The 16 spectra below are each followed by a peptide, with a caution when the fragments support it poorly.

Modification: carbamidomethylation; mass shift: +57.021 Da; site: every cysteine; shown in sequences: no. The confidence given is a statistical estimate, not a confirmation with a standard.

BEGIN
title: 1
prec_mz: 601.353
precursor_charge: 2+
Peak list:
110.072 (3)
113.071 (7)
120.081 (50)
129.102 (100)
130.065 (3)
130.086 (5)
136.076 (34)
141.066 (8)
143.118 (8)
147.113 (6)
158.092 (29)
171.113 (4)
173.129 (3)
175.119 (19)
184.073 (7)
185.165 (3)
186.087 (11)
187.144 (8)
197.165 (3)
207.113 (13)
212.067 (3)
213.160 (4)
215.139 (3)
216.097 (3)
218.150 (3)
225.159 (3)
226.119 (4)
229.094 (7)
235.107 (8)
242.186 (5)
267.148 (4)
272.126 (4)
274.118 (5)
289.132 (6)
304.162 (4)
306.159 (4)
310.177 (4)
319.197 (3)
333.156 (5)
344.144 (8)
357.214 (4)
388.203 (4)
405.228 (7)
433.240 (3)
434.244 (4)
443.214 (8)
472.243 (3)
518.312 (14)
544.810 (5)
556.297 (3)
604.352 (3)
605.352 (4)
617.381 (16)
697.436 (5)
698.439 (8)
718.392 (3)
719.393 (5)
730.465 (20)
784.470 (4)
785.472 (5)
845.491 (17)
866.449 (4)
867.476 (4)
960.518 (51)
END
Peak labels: 960.518: y8, 158.092: y1-NH3, 730.465: y6, 175.119: y1, 845.491: y7, 617.381: y5, 518.312: y4, 443.214: DDLV internal, 344.144: DDL internal, 405.228: y3, 289.132: y2-NH3, 242.186: b2, 544.810: y9++, 306.159: y2, 388.203: y3-NH3, 357.214: b3, 472.243: b4, 225.159: b2-NH3
Peptide matches:
1. LKDDLVIVMR | 99%

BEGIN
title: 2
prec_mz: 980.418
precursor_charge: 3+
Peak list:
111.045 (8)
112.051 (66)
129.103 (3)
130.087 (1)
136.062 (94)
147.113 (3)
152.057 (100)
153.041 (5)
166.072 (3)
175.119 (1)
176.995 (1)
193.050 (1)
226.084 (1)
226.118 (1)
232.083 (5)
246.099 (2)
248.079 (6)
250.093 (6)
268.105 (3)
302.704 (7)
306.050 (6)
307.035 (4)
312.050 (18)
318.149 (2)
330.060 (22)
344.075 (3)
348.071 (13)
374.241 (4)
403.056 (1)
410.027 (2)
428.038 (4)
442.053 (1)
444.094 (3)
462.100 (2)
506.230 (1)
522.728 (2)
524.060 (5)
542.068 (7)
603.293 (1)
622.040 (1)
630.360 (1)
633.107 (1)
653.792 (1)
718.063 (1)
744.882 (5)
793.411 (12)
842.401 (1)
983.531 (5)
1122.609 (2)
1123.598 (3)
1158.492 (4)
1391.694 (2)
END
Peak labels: 793.411: y15-H3PO4++, 744.882: y14-H3PO4++, 983.531: y9, 374.241: y4, 1158.492: b11-H3PO4, 129.103: y1-H2O, 147.113: y1, 522.728: b10-H3PO4++, 842.401: y15++, 630.360: y6, 130.087: y1-NH3
Peptide matches:
1. T[+79.9663]M[+15.9949]THTATSNTNPPPS[+79.9663]NQPQQQQGGIK | 25%
2. TM[+15.9949]THT[+79.9663]ATSNTNPPPS[+79.9663]NQPQQQQGGIK | 15%
3. TM[+15.9949]T[+79.9663]HTATSNTNPPPS[+79.9663]NQPQQQQGGIK | 15%
4. TM[+15.9949]THTATS[+79.9663]NTNPPPS[+79.9663]NQPQQQQGGIK | 10%
The fragments leave the site open.

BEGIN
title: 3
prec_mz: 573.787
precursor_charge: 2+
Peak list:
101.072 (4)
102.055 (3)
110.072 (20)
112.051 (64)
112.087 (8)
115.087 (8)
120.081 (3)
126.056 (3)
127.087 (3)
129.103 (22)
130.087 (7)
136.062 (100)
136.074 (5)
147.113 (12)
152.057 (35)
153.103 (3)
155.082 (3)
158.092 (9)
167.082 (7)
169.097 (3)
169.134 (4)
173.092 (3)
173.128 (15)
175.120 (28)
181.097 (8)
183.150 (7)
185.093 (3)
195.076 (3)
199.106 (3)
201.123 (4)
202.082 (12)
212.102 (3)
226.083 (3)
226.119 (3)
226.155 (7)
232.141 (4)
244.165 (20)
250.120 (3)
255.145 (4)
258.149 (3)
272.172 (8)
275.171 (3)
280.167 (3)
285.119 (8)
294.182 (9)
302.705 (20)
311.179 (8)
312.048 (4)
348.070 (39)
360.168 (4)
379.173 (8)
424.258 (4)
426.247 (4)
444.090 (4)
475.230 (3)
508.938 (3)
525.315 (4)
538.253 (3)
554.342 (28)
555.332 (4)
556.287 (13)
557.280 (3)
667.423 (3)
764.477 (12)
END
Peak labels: 554.342: y5, 129.103: y1-H2O, 244.165: y2, 202.082: b2, 764.477: y7, 147.113: y1, 285.119: b3-H3PO4, 112.087: imm R-NH3, 130.087: y1-NH3, 226.155: y2-H2O, 424.258: y8-H3PO4++, 667.423: y6
Peptide matches:
1. SNT[+79.9663]PLPGRPK | 98%

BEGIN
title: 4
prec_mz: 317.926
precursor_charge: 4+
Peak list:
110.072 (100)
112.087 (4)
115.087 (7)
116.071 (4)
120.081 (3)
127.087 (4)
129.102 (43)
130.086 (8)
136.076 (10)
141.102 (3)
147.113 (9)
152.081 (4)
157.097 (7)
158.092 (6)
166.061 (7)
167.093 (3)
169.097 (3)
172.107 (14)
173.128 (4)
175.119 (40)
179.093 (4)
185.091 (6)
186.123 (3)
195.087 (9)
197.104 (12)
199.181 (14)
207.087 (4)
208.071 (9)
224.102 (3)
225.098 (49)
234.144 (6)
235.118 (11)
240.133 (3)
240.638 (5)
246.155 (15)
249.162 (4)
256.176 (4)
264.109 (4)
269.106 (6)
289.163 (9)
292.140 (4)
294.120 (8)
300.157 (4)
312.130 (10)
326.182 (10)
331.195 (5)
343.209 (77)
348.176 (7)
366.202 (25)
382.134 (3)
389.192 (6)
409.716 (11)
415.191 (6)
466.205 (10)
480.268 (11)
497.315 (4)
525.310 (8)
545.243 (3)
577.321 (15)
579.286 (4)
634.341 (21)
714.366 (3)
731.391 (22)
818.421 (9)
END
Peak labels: 110.072: imm H, 343.209: y3, 225.098: SH internal, 175.119: y1, 366.202: y7++, 731.391: y7, 634.341: y6, 577.321: y5, 246.155: y2, 199.181: a2, 172.107: y3++, 197.104: SH-CO internal, 480.268: y4, 409.716: y8++, 235.118: PH internal, 326.182: y3-NH3, 312.130: SHS internal, 289.163: y5++, 818.421: y8, 294.120: SHS-H2O internal, 157.097: SP-CO internal, 348.176: y10+++, 158.092: y1-NH3, 389.192: PGPH internal, 185.091: SP internal, 240.638: y4++, 112.087: imm R-NH3, 207.087: SH-H2O internal, 292.140: GPH internal, 141.102: PA-CO internal, 714.366: y7-NH3, 169.097: PA internal
Peptide matches:
1. LISHSPGPHPAR | 99%

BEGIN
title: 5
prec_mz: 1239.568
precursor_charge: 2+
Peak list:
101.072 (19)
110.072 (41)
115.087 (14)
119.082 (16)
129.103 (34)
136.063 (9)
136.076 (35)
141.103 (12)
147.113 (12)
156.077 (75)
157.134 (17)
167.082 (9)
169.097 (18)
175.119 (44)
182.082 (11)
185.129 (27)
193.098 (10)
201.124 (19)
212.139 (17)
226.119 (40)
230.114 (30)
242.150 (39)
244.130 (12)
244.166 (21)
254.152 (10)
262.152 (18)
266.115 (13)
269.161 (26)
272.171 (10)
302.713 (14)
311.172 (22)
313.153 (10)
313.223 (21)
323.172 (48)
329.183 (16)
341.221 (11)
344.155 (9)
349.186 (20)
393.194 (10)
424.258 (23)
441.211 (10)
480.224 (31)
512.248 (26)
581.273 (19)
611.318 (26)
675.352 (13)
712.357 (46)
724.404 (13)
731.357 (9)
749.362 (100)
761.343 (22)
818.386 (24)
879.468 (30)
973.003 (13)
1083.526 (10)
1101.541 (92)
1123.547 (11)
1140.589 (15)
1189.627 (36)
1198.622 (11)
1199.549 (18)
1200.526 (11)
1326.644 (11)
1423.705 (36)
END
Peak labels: 749.362: y7, 1101.541: y11-H3PO4, 323.172: PPQ internal, 712.357: y14-H3PO4++, 175.119: y1, 226.119: GVS-H2O internal, 242.150: b3, 1423.705: y14-H3PO4, 480.224: y4, 185.129: b2, 818.386: y8-H3PO4, 761.343: y14++, 313.223: a4, 581.273: y5, 101.072: imm Q, 262.152: y2, 157.134: a2, 244.130: GVS internal, 1326.644: y13-H3PO4, 341.221: b4, 313.153: QPS internal, 393.194: y3, 731.357: y7-H2O
Peptide matches:
1. ALGVSLGDDEPPQPSVS[+79.9663]PATSMSR | 98%

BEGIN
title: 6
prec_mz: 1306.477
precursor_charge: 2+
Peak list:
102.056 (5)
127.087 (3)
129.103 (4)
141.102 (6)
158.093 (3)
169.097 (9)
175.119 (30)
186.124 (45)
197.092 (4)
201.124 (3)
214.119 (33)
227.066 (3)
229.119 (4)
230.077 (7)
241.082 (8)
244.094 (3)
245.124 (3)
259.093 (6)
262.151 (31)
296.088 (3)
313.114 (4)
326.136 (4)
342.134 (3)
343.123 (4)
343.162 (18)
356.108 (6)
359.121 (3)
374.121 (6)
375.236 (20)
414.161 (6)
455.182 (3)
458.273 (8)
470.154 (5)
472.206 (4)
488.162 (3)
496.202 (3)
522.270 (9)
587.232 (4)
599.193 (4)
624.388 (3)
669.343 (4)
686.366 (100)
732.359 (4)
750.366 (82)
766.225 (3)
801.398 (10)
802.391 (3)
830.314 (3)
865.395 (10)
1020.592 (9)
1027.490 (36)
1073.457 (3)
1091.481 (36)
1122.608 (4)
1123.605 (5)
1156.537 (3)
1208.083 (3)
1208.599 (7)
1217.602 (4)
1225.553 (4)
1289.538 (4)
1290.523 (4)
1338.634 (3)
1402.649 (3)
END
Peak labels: 686.366: y6-CH4SO, 750.366: y6, 186.124: a2, 1027.490: y9-CH4SO, 1091.481: y9, 214.119: b2, 262.151: y2, 175.119: y1, 375.236: y3, 343.162: b3, 801.398: y7-CH4SO, 865.395: y7, 522.270: y4, 458.273: y4-CH4SO, 241.082: EE-H2O internal, 230.077: DN internal, 259.093: EE internal, 356.108: EED-H2O internal, 374.121: EED internal, 102.056: imm E, 472.206: b4, 197.092: b2-NH3, 1289.538: y11-H3PO4, 587.232: b5, 326.136: b3-NH3, 732.359: y6-H2O, 229.119: VE internal, 245.124: y2-NH3, 1402.649: y12-H3PO4, 830.314: b7, 359.121: EDN internal, 244.094: NE internal, 1156.537: y10-CH4SO, 488.162: EEDN internal, 158.093: y1-NH3, 455.182: b4-NH3, 201.124: LS internal
Peptide matches:
1. NVEEDNES[+79.9663]DLS[+79.9663]EPEDPMM[+15.9949]LSR | 90%
2. NVEEDNES[+79.9663]DLS[+79.9663]EPEDPM[+15.9949]MLSR | 5%
The fragments leave the site open.

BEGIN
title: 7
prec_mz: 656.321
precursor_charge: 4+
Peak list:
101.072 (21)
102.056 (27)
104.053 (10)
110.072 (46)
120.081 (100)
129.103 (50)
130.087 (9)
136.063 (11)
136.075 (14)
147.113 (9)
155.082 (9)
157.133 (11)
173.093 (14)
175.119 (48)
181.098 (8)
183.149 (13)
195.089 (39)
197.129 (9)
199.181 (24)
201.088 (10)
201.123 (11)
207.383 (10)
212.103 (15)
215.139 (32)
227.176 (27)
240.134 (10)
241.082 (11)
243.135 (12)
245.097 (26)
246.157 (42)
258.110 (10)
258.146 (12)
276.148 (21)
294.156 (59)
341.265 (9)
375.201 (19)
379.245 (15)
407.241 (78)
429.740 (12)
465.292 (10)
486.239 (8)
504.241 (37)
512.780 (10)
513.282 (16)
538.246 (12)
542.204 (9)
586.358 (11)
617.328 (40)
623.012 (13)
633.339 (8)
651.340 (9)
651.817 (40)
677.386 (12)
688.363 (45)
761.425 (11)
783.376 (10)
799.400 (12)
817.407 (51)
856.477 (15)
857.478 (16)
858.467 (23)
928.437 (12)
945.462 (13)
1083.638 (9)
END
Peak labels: 407.241: b4, 294.156: b3, 817.407: y7, 175.119: y1, 110.072: imm H, 688.363: y6, 246.157: y2, 651.817: y11++, 617.328: y5, 195.089: b2, 504.241: y4, 215.139: IE-CO internal, 102.056: imm E, 245.097: PM[+15.9949] internal, 858.467: b8, 101.072: imm Q, 276.148: b3-H2O, 375.201: y3, 379.245: a4, 173.093: EA-CO internal, 945.462: y8, 258.146: EK internal, 429.740: b8++, 928.437: y8-NH3, 243.135: IE internal, 799.400: y7-H2O, 761.425: b7, 258.110: QE internal, 104.053: imm M, 240.134: EK-H2O internal, 512.780: b10-H3PO4++, 201.088: EA internal, 633.339: b6, 486.239: y4-H2O
Peptide matches:
1. HGVIPEKPPS[+79.9663]PTPM[+15.9949]IQEAIEEAR | 90%
2. HGVIPEKPPSPT[+79.9663]PM[+15.9949]IQEAIEEAR | 10%
The fragments leave the site open.

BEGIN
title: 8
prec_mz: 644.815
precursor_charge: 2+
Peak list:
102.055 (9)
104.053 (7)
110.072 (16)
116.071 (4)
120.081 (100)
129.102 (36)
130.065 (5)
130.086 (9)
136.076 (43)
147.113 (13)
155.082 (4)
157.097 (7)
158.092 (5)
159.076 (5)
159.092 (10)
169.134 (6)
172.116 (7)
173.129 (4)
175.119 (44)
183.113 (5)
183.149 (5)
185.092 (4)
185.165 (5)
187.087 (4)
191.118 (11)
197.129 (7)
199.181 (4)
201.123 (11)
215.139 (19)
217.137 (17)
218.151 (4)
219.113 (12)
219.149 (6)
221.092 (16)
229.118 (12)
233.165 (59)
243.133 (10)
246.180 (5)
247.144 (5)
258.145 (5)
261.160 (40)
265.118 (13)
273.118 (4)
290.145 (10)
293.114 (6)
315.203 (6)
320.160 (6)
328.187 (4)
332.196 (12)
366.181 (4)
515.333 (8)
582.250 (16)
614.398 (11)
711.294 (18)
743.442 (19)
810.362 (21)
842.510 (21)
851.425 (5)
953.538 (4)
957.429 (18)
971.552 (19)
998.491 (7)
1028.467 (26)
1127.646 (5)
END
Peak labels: 120.081: imm F, 233.165: a2, 175.119: y1, 136.076: imm Y, 261.160: b2, 1028.467: y8, 810.362: y6, 957.429: y7, 711.294: y5, 582.250: y4, 265.118: EY-CO internal, 219.113: FA internal, 332.196: b3, 229.118: VE internal, 191.118: FA-CO internal, 201.123: VE-CO internal, 290.145: y2, 102.055: imm E, 293.114: EY internal, 219.149: FV-CO internal, 158.092: y1-NH3, 247.144: FV internal, 273.118: y2-NH3, 366.181: FAF internal
Peptide matches:
1. LFAFVEYEDR | 99%

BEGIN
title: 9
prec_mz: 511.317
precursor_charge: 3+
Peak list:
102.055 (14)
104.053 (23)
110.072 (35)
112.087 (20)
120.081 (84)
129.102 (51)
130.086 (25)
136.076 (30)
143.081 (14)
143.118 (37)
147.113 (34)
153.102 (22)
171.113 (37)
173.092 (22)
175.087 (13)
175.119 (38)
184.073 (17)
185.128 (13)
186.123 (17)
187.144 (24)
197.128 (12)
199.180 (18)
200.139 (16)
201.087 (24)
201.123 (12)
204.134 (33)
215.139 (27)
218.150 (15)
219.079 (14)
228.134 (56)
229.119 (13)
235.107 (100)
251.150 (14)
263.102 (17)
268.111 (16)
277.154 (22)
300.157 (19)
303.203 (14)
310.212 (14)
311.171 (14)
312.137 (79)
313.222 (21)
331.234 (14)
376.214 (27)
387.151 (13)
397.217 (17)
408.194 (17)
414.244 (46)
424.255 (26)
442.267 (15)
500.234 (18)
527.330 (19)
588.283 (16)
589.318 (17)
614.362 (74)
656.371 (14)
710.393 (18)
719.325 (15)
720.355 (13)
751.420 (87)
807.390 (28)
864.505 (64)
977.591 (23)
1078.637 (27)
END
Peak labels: 751.420: y7, 614.362: y6, 864.505: y8, 228.134: b3, 414.244: y4, 175.119: y1, 143.118: a2, 171.113: b2, 110.072: imm H, 376.214: y7++, 1078.637: y10, 977.591: y9, 153.102: b2-H2O, 112.087: imm R-NH3, 527.330: y5, 397.217: y4-NH3, 200.139: a3
Peptide matches:
1. IGGILTILHSIPAAR | 99%

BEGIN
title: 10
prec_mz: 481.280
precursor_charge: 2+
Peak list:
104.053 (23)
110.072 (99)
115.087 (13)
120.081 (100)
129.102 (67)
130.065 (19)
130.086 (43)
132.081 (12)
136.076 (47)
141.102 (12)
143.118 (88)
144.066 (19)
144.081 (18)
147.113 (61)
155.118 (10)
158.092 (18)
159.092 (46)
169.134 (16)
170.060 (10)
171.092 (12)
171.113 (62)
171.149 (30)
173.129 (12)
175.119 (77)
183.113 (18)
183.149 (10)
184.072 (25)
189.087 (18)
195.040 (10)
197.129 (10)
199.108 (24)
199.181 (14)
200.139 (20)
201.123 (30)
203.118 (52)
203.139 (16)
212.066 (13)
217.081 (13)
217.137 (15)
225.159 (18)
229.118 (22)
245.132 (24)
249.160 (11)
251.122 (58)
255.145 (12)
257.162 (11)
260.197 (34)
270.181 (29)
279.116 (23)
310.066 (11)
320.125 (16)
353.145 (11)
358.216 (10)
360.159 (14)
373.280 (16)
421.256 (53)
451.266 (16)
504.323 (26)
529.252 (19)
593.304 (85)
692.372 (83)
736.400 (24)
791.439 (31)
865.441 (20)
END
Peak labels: 120.081: imm F, 143.118: a2, 593.304: y5, 692.372: y6, 175.119: y1, 171.113: b2, 421.256: y3, 791.439: y7, 270.181: b3, 158.092: y1-NH3, 320.125: GDF internal, 257.162: y2-NH3
Peptide matches:
1. GLVVGDFVR | 90%

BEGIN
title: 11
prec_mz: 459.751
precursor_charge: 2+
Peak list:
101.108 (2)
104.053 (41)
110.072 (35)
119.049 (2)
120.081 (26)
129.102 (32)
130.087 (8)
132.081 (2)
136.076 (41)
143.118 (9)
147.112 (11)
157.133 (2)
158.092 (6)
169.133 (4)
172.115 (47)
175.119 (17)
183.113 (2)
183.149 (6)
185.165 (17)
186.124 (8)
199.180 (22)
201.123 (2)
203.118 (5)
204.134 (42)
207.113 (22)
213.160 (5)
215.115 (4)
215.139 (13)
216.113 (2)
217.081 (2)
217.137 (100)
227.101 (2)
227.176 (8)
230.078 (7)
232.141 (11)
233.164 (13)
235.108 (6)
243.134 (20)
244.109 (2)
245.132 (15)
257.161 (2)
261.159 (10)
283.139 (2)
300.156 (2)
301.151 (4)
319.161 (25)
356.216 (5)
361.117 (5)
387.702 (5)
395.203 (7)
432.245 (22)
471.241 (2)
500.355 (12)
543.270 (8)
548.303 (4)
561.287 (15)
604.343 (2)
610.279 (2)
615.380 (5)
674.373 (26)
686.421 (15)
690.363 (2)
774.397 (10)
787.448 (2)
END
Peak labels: 217.137: a2, 204.134: y2, 104.053: imm M, 129.102: y1-H2O, 674.373: y6, 319.161: y3, 432.245: y4, 245.132: b2, 561.287: y5, 147.112: y1, 186.124: y2-H2O, 130.087: y1-NH3, 356.216: IIE internal, 301.151: y3-H2O, 471.241: IELD internal, 787.448: y7, 101.108: imm K
Peptide matches:
1. MIIELDGK | 99%

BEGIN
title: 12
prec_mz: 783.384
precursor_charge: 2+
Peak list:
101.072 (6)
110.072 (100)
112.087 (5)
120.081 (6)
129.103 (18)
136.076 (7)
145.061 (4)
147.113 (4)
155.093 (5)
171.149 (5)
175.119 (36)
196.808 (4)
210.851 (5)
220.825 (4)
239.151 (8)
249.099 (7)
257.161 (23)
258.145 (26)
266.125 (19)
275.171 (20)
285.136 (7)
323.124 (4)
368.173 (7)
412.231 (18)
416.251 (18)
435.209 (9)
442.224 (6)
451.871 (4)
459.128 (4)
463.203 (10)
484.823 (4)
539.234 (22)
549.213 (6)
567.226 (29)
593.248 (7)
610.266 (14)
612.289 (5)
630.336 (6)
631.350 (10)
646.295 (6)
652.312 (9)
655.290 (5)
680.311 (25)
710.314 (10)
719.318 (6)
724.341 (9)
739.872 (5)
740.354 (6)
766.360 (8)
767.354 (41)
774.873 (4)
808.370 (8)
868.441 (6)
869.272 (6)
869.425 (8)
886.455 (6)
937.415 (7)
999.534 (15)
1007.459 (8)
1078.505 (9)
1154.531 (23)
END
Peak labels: 110.072: imm H, 567.226: b7, 258.145: y2-NH3, 680.311: b8, 257.161: y2-H2O, 1154.531: b12, 539.234: a7, 275.171: y2, 266.125: HQ internal, 129.103: y1-H2O, 412.231: y3, 999.534: y8, 652.312: a8, 869.425: y7-NH3, 808.370: b9, 1007.459: b11, 285.136: FH internal, 886.455: y7, 646.295: b13++, 101.072: imm Q, 630.336: y5, 549.213: b7-H2O, 120.081: imm F, 739.872: y14++, 145.061: b2, 774.873: precursor-NH3++, 147.113: y1
Peptide matches:
1. SGGNGGHIQQAFHQK | 99%

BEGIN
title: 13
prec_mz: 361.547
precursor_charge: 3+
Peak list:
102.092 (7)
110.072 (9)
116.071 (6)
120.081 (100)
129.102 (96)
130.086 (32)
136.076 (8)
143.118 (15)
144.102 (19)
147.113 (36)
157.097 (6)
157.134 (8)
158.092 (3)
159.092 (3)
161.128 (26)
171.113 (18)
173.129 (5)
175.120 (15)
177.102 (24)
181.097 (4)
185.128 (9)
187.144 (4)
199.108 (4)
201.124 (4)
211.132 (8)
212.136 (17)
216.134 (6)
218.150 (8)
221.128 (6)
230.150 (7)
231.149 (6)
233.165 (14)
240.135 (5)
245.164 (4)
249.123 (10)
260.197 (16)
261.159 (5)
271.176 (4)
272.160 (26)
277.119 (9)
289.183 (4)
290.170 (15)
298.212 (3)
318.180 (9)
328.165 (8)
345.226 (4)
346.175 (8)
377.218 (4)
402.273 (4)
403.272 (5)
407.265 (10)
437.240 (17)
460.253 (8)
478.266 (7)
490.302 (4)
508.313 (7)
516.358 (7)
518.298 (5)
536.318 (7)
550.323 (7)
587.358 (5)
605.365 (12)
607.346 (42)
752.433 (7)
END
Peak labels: 120.081: imm F, 129.102: y1-H2O, 147.113: y1, 130.086: y1-NH3, 260.197: y2, 605.365: y5, 407.265: y3, 460.253: b4-H2O, 346.175: FPT internal, 328.165: FPT-H2O internal, 752.433: y6, 478.266: b4, 508.313: y4, 157.097: b3-H2O++, 587.358: y5-H2O, 377.218: TKF internal, 490.302: y4-H2O
Peptide matches:
1. TTKFPTFLK | 99%

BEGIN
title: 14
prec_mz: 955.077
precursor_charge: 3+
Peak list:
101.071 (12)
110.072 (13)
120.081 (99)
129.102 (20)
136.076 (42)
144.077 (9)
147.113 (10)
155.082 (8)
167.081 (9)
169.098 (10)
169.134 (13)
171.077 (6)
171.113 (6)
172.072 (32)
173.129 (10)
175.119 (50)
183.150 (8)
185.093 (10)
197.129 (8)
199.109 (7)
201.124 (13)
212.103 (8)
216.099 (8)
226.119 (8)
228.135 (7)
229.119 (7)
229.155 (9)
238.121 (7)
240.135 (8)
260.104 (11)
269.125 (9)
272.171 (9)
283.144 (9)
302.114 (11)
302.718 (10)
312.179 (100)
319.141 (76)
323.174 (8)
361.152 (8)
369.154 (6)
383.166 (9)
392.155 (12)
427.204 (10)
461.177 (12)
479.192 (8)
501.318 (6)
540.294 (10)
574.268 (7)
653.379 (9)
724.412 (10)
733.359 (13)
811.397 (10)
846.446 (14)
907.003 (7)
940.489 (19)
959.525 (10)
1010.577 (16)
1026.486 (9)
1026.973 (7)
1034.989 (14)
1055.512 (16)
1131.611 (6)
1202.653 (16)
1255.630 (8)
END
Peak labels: 312.179: y2, 120.081: imm F, 319.141: b3, 175.119: y1, 136.076: imm Y, 172.072: b2, 940.489: y8, 1055.512: y9, 1034.989: y19-H3PO4++, 110.072: imm H, 201.124: SI internal, 101.071: imm Q, 302.114: b3-NH3, 540.294: y4, 427.204: y3, 724.412: y6, 173.129: SI-CO internal, 144.077: a2, 383.166: PGNN internal, 653.379: y5, 269.125: PGN internal, 226.119: QP internal, 1255.630: y11, 216.099: SQ internal, 155.082: PG internal, 229.119: ID internal
Peptide matches:
1. NGFYSQPGNNFS[+79.9663]NTSIDSEALLDHR | 50%
2. NGFYSQPGNNFSNT[+79.9663]SIDSEALLDHR | 30%
The fragments leave the site open.

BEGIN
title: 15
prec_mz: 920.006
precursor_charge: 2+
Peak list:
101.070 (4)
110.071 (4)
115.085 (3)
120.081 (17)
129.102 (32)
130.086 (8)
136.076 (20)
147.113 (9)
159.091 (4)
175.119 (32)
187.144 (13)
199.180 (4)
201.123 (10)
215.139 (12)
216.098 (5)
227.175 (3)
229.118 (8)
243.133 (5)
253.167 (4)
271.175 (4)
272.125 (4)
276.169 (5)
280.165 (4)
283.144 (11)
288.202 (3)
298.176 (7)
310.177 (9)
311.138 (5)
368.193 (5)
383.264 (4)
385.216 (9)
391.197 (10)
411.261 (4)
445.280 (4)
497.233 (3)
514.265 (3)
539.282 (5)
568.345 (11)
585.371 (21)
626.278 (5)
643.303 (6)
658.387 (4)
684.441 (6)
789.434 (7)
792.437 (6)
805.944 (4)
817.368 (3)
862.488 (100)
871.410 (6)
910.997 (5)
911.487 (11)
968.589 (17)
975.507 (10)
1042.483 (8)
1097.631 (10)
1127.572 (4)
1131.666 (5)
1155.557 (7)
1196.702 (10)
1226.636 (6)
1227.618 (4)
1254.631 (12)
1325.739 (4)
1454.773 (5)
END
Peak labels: 862.488: y15++, 175.119: y1, 585.371: y5, 968.589: y9, 1254.631: b11, 911.487: precursor-NH3++, 568.345: y5-NH3, 201.123: a2, 1097.631: y10, 1196.702: y11, 385.216: b3, 229.118: b2, 1042.483: b9, 298.176: PSL internal, 1155.557: b10, 871.410: b7, 643.303: b5, 684.441: y6, 1226.636: a11, 1454.773: y13, 910.997: precursor-H2O++, 626.278: b5-NH3, 368.193: b3-NH3, 280.165: PSL-H2O internal, 1325.739: y12, 271.175: y2-NH3, 1127.572: a10, 199.180: LI-CO internal, 805.944: y14++, 411.261: PSLI internal, 497.233: b4-NH3, 514.265: b4, 227.175: LI internal, 288.202: y2
Peptide matches:
1. DLREEVEGNIVPSLIR | 99%

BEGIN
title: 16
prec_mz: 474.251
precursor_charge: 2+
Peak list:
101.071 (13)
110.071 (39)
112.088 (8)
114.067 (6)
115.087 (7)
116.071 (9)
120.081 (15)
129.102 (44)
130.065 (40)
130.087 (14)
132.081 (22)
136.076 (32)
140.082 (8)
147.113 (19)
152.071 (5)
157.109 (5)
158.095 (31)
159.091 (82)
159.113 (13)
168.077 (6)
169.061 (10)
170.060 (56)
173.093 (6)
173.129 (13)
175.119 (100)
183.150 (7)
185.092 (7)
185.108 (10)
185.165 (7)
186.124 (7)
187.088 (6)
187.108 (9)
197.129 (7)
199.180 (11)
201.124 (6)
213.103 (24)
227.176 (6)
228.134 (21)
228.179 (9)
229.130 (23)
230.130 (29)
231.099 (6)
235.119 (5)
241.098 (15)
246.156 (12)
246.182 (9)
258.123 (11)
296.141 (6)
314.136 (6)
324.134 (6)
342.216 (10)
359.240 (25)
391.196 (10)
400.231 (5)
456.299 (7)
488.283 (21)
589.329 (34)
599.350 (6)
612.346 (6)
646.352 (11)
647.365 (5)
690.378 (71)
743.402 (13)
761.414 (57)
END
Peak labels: 175.119: y1, 159.091: imm W, 690.378: y6, 761.414: y7, 589.329: y5, 158.095: y1-NH3, 230.130: a2, 359.240: y3, 229.130: y2-NH3, 488.283: y4, 743.402: y7-H2O, 246.156: y2, 258.123: b2, 342.216: y3-NH3, 112.088: imm R-NH3, 231.099: TE internal, 173.093: AT internal, 157.109: y1-H2O
Peptide matches:
1. WATTEIAR | 99%

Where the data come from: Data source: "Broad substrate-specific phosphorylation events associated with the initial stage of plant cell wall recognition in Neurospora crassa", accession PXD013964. The material is from Neurospora crassa. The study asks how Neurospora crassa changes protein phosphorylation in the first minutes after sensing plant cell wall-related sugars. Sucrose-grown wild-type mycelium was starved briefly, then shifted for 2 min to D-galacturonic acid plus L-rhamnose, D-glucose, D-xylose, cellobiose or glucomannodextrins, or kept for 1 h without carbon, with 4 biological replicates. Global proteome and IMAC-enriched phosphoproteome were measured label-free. Peptides were produced with trypsin as the protease. The data come from Q Exactive.